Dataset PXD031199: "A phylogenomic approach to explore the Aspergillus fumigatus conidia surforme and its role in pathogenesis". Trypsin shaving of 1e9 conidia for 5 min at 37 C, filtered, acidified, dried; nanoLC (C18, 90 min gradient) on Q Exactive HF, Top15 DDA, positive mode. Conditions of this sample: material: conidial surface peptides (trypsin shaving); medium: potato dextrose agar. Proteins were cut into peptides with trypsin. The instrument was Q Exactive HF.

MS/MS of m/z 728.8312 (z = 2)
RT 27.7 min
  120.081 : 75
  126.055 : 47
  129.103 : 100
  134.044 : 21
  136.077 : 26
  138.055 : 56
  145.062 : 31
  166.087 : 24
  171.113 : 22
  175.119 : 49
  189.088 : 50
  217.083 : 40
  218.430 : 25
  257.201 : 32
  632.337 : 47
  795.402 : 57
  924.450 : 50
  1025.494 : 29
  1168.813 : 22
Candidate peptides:
1. SESGATEYGATVER 90%
Mods: none; Molecular formula: C59H93N17O26; Calculated monoisotopic mass: 1455.6478 Da; Intensity explained: 47%; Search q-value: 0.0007; Measured neutral mass: 1455.648 Da
Matched peaks: 795.40 y7; 189.09 a2; 924.45 y8; 175.12 y1; 632.34 y6; 217.08 b2; 145.06 internal-SG; 1025.49 y9; 136.08 imm. Y